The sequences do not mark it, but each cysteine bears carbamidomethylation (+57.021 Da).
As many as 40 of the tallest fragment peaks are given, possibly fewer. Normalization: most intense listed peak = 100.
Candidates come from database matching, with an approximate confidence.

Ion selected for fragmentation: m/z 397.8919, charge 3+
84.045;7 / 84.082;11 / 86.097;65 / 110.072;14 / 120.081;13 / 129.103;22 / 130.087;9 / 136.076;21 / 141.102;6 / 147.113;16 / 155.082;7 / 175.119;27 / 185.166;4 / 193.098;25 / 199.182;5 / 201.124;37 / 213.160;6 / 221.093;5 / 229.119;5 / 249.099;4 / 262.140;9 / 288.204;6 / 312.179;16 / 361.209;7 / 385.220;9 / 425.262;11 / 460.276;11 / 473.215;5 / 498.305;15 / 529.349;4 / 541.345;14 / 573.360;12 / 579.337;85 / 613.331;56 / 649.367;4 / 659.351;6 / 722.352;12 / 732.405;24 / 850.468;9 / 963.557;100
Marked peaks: imm. L/I 86.097; imm. H 110.072; internal PG 155.082; y1 175.119; a2 201.124; b2 229.119; y2 312.179; internal IRD 385.220; y3 425.262; b4 498.305; y5 579.337; b5 613.331; y7 850.468; y8 963.557
Best match: DLIRDPGLHR
ID confidence: 99%
Molecular formula: C51H86N18O15 | Monoisotopic mass: 1190.6520 Da | Intensity explained: 63% | Bond coverage: 7 of 9 | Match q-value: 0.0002 | Residues whose order the peaks leave open: D1-L2, P6-G7

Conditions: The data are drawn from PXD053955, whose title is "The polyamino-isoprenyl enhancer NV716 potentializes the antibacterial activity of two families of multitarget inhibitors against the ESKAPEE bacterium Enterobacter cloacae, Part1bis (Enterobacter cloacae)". Material from Enterobacter cloacae was analysed. Proteins were cut into peptides with trypsin. Measurements were performed with Q Exactive Plus as the instrument. Fragments with a clear isotope pattern were recalculated as singly charged ions.